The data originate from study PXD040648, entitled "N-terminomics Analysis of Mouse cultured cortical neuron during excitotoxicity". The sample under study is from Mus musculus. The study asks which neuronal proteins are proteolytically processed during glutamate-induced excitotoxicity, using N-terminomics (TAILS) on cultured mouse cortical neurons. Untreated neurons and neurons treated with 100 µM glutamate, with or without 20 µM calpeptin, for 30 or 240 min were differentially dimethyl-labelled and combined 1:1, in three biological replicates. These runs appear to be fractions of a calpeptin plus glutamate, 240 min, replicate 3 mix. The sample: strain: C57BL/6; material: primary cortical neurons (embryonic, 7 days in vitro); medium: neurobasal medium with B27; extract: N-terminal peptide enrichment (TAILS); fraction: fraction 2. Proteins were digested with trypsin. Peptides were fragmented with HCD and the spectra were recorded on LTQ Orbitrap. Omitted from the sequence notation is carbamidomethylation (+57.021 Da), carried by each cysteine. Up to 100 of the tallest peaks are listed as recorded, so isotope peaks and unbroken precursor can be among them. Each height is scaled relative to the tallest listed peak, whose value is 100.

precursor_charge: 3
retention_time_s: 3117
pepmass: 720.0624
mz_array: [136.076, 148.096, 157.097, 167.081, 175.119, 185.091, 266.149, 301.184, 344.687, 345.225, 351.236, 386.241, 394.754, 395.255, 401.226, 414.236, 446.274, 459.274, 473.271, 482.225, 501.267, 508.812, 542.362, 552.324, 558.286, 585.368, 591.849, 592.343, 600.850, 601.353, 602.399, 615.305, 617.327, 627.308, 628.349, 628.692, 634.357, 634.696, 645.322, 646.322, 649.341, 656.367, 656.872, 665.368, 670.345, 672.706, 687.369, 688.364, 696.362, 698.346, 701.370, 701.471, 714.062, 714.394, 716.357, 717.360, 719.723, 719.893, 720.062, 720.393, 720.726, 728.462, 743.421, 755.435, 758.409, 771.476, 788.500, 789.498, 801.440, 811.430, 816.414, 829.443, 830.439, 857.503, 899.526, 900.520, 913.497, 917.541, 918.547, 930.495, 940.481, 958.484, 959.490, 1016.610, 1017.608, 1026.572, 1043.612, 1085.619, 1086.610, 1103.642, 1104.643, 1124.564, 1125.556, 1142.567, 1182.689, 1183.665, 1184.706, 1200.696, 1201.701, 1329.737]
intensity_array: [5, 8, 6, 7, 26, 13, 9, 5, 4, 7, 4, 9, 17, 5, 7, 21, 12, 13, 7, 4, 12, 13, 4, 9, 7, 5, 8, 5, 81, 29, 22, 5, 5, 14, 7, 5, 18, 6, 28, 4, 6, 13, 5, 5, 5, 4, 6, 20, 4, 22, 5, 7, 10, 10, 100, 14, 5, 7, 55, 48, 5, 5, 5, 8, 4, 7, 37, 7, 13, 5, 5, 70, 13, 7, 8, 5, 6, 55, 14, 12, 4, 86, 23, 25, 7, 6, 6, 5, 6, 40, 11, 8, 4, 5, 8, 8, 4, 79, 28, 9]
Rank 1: AADK(me2)SGSALEPSVESVK(me2)TGIR, very likely
Modified residues: dimethylation on K4 and dimethylation on K17
Calculated monoisotopic mass: 2157.1641 Da
Precursor error: +0.6 ppm
Source protein: Protein phosphatase 1B (Ppm1b, P36993)
Organism: Mus musculus
Precursor neutral mass: 2157.165 Da
Residues whose order the peaks leave open: D3-K4, G19-I20
Ion assignments:
PS-CO internal 157.097
PS-H2O internal 167.081
y1 175.119
PS internal 185.091
K(me2)SG internal 301.184
y3 345.225
y6 2+ 351.236
y7-NH3 2+ 386.241
y7 2+ 394.754
y7 2+ M+1 395.255
b4 414.236
y4 446.274
y8 2+ 459.274
a5 473.271
b5 501.267
y9 2+ 508.812
y10 2+ 552.324
b6 558.286
y5-NH3 585.368
y11-H2O 2+ 591.849
y11-NH3 2+ 592.343
y11 2+ 600.850
y11 2+ M+1 601.353
y5 602.399
a7 617.327
b7-H2O 627.308
b7 645.322
b7 M+1 646.322
y12-H2O 2+ 656.367
y12-H2O 2+ M+1 656.872
y12 2+ 665.368
y19 3+ 672.706
a8 688.364
b8-H2O 698.346
y6 701.471
precursor-H2O 3+ 714.062
precursor-H2O 3+ M+1 714.394
b8 716.357
b8 M+1 717.360
precursor 3+ 720.062
precursor 3+ M+1 720.393
precursor 3+ M+2 720.726
y7-NH3 771.476
y7 788.500
y7 M+1 789.498
b9-H2O 811.430
b9 829.443
b9 M+1 830.439
y8-H2O 899.526
y8 917.541
y8 M+1 918.547
a10 930.495
b10-H2O 940.481
b10 958.484
b10 M+1 959.490
y9 1016.610
y9 M+1 1017.608
y10-NH3 1086.610
y10 1103.642
y10 M+1 1104.643
b12-H2O 1124.564
b12 1142.567
y11-H2O 1182.689
y11-NH3 1183.665
y11 1200.696
y11 M+1 1201.701
y12 1329.737